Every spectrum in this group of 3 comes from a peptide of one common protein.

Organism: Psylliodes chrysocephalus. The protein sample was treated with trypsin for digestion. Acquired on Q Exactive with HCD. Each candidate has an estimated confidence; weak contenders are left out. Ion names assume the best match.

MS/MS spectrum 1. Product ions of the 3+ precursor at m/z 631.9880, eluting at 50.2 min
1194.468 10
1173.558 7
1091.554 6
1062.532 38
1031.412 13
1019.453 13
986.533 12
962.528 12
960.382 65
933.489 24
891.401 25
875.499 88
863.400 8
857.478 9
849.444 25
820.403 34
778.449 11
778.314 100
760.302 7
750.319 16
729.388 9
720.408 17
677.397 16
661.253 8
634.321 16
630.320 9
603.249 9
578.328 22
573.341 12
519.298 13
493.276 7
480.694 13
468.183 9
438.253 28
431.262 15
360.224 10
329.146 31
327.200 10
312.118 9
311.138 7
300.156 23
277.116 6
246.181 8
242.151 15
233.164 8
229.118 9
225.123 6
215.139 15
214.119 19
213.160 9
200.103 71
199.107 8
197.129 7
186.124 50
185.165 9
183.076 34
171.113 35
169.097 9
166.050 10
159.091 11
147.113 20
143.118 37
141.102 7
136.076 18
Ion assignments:
778.314 b7
875.499 y8
438.253 y8 2+
891.401 b8
578.328 y5
147.113 y1
136.076 imm Y
750.319 a7
677.397 y6
431.262 y4
1019.453 b9
986.533 y9-NH3
778.449 y7
360.224 y3
468.183 b5
630.320 internal PTVFAN
246.181 y2
863.400 a8
760.302 b7-H2O
493.276 y9-H2O 2+
Proposed sequence: HGSEGYFLQPTVFANVK
Confidence: 0.99
Probably mixed in: AQELWDC[+57.0215]IVK/2 at m/z 631.32, with b2 200.103, b3 329.146, y4 519.298, y5 634.321, y6 820.403, y7 933.489, y8 1062.532

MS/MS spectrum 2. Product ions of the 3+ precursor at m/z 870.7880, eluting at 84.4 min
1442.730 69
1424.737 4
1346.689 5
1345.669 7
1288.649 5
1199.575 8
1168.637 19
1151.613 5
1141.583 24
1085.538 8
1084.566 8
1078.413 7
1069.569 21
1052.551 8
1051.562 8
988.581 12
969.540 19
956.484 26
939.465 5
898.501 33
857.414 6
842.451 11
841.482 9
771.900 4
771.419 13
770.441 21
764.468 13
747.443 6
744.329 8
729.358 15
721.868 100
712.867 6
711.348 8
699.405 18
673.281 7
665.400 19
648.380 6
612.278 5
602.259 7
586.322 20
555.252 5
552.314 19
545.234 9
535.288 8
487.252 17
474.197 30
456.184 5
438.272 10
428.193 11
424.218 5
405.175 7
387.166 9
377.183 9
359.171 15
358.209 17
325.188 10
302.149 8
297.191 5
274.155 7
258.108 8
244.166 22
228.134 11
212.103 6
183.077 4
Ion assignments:
721.868 y15 2+
1442.730 y15
898.501 y9
474.197 internal PGFGD
956.484 b10
1141.583 y12
244.166 y2
770.441 y7
1069.569 b11
586.322 y5
552.314 internal PAGVLN
969.540 y10
1168.637 b12
699.405 y6
358.209 y3
487.252 y4
729.358 b8
359.171 internal PGFG
228.134 internal LN
325.188 internal PAGV
438.272 internal PAGVL
387.166 b4-H2O
545.234 internal PGFGDA
377.183 a4
841.482 y8
1051.562 b11-H2O
1052.551 b11-NH3
1084.566 y11
302.149 internal GFP
258.108 b3
711.348 b8-H2O
1345.669 y14
405.175 b4
212.103 internal NP
712.867 y15-H2O 2+
1151.613 b12-NH3
555.252 b6-H2O
612.278 b7-H2O
1288.649 y13
939.465 b10-NH3
183.077 b2-H2O
Proposed sequence: EAGFPAGVLNIVPGFGDAGAALVENPK
Confidence: 0.99

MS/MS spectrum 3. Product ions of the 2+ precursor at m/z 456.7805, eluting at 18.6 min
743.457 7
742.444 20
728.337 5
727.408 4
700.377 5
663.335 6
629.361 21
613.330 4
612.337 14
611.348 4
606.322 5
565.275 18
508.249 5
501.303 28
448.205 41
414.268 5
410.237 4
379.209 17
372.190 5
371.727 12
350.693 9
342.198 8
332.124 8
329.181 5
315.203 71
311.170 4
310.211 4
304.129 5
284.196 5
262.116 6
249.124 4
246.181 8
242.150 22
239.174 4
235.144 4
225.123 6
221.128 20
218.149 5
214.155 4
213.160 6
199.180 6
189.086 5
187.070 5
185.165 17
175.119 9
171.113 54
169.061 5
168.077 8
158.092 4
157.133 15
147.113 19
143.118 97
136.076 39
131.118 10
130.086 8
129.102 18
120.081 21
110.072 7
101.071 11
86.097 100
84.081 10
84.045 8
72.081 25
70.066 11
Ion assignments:
86.097 imm L/I
143.118 a2
315.203 y3
171.113 b2
501.303 y5
72.081 imm V
242.150 y5-H2O 2+
629.361 y6
742.444 y7
147.113 y1
129.102 y1-H2O
185.165 internal VI-CO
612.337 y6-NH3
371.727 y7 2+
70.066 imm P
101.071 imm Q
84.081 imm K-NH3
130.086 y1-NH3
84.045 imm Q-NH3
213.160 internal VI
329.181 internal IQS
284.196 b3
218.149 y2
414.268 y4
611.348 y6-H2O
311.170 internal IQS-H2O
Proposed sequence: AVIQSVPAK
Confidence: 0.99

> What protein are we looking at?
Aldehyde dehydrogenase domain-containing protein (PSYICH_LOCUS13986, A0A9P0GKG8).

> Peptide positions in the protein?
EAGFPAGVLNIVPGFGDAGAALVENPK (223-249), HGSEGYFLQPTVFANVK (386-402), AVIQSVPAK (502-510).

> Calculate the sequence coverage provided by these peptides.
Coverage = 53/512 residues = 10%.